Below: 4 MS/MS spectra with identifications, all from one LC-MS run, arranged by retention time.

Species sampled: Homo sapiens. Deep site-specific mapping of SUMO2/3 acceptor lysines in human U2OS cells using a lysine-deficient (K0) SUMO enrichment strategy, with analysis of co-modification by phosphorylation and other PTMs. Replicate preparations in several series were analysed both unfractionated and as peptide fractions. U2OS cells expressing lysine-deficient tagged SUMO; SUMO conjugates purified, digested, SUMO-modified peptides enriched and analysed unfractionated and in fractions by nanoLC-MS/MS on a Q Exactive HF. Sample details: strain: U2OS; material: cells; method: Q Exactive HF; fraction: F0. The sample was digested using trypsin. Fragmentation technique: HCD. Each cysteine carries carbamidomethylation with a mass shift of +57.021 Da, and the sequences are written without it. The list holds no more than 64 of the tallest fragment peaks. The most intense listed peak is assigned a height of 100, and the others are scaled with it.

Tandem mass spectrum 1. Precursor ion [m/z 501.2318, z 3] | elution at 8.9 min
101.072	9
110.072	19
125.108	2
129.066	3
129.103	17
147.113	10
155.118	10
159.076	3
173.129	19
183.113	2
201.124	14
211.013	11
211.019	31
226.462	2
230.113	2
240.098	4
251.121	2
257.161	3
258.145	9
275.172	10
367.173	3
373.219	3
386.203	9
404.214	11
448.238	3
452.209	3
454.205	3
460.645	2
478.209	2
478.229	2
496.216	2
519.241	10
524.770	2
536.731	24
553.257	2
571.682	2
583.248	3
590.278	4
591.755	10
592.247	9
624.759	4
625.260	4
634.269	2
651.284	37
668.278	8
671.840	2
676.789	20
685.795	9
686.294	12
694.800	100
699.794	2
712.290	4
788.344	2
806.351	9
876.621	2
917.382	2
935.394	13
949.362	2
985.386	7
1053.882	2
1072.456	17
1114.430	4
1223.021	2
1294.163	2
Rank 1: LSTQHEESADEQK (high, 99%)
Modified residues: none
Elemental formula: C60H96N18O27
Calculated monoisotopic mass: 1500.6692 Da
Precursor error: +2.9 ppm
Explained peaks: y1 = 147.113 | y2 = 275.172 | y3 = 404.214 | y4 = 519.241 | y5 = 590.278 | y7 = 806.351 | y8 = 935.394 | y9 = 1072.456 | y9²⁺ = 536.731 | y11²⁺ = 651.284 | y12²⁺ = 694.800 | b2 = 201.124 | y1-H2O = 129.103 | y2-H2O = 257.161 | y2-NH3 = 258.145 | y3-H2O = 386.203 | y4-H2O²⁺ = 251.121 | y7-H2O = 788.344 | y8-H2O = 917.382 | y10-H2O²⁺ = 591.755 | y10-NH3²⁺ = 592.247 | y12-H2O²⁺ = 685.795 | y12-NH3²⁺ = 686.294 | b2-H2O = 183.113 | a2 = 173.129 | int(SA) = 159.076 | int(TQ) = 230.113 | int(TQH) = 367.173 | int(STQH) = 454.205 | int(TQHE) = 496.216 | immonium Q = 101.072 | immonium H = 110.072

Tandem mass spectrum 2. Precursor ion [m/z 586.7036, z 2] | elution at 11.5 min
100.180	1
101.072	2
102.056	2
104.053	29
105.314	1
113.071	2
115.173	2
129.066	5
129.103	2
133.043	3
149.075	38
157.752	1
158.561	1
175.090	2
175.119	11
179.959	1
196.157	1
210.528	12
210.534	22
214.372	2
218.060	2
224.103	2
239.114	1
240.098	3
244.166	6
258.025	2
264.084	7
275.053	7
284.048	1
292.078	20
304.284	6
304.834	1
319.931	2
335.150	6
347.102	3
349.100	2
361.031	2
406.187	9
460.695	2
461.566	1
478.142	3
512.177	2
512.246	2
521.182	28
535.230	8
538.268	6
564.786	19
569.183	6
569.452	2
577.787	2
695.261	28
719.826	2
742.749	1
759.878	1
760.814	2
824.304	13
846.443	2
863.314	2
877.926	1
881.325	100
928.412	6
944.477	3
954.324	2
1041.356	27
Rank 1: MCGECEACR (high, 99%)
Modified residues: only the fixed ones
Elemental formula: C41H69N15O17S4
Calculated monoisotopic mass: 1171.3879 Da
Precursor error: +4.1 ppm
Explained peaks: y1 = 175.119 | y2 = 335.150 | y3 = 406.187 | y4 = 535.230 | y5 = 695.261 | y6 = 824.304 | y7 = 881.325 | y8 = 1041.356 | y8²⁺ = 521.182 | b2 = 292.078 | b3 = 349.100 | b4 = 478.142 | y7-H2O = 863.314 | y8-H2O²⁺ = 512.177 | a2 = 264.084 | int(CG) = 218.060 | int(CGE) = 347.102 | immonium E = 102.056 | immonium M = 104.053 | immonium C(cam) = 133.043

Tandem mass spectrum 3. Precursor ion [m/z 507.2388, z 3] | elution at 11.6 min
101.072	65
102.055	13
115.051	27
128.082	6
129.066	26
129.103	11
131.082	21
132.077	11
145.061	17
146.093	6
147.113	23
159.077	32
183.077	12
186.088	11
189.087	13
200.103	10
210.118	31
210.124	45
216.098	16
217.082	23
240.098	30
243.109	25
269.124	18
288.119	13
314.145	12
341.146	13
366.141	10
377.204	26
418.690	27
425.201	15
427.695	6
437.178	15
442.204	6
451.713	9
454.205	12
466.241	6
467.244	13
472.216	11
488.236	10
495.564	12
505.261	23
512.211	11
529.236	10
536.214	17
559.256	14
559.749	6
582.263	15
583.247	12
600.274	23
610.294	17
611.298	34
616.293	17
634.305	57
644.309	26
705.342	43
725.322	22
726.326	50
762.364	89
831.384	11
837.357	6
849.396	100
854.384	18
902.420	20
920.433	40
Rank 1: GGQAQSAASGAEQTEK (high, 99%)
Modified residues: none
Elemental formula: C59H98N20O27
Calculated monoisotopic mass: 1518.6910 Da
Precursor error: +2.3 ppm
Explained peaks: y1 = 147.113 | y3 = 377.204 | y4 = 505.261 | y5 = 634.305 | y6 = 705.342 | y7 = 762.364 | y8 = 849.396 | y8²⁺ = 425.201 | y9 = 920.433 | b2 = 115.051 | b3 = 243.109 | b4 = 314.145 | b5 = 442.204 | b6 = 529.236 | b7 = 600.274 | y1-H2O = 129.103 | y4-NH3 = 488.236 | y5-H2O = 616.293 | y8-H2O = 831.384 | y9-H2O = 902.420 | y9-H2O²⁺ = 451.713 | b6-NH3 = 512.211 | b7-H2O = 582.263 | b7-NH3 = 583.247 | int(GA) = 129.066 | int(SA-CO) = 131.082 | int(SG) = 145.061 | int(SA) = 159.077 | int(GQ) = 186.088 | int(QA) = 200.103 | int(QS) = 216.098 | immonium Q = 101.072 | immonium E = 102.055

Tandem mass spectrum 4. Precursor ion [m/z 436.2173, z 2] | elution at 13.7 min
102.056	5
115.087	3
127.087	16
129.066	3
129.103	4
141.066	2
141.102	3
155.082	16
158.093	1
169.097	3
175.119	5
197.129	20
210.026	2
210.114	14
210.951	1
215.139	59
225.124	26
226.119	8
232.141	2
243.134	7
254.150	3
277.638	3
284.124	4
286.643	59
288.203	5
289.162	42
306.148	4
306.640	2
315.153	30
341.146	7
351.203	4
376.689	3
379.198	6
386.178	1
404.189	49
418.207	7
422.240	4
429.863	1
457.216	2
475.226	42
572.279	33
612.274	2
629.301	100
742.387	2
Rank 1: ELGPADGGR (high, 99%)
Modified residues: none
Elemental formula: C35H58N12O14
Calculated monoisotopic mass: 870.4195 Da
Precursor error: +0.6 ppm
Explained peaks: y1 = 175.119 | y2 = 232.141 | y3 = 289.162 | y4 = 404.189 | y5 = 475.226 | y6 = 572.279 | y6²⁺ = 286.643 | y7 = 629.301 | y7²⁺ = 315.153 | y8 = 742.387 | b2 = 243.134 | y1-NH3 = 158.093 | y4-H2O = 386.178 | y5-H2O = 457.216 | y6-H2O²⁺ = 277.638 | y7-NH3 = 612.274 | y7-H2O²⁺ = 306.148 | y7-NH3²⁺ = 306.640 | b2-H2O = 225.124 | b4-H2O = 379.198 | a1 = 102.056 | a2 = 215.139 | int(GP-CO) = 127.087 | int(PA-CO) = 141.102 | int(GP) = 155.082 | int(PA) = 169.097 | int(GPA) = 226.119 | int(PAD) = 284.124 | int(GPAD) = 341.146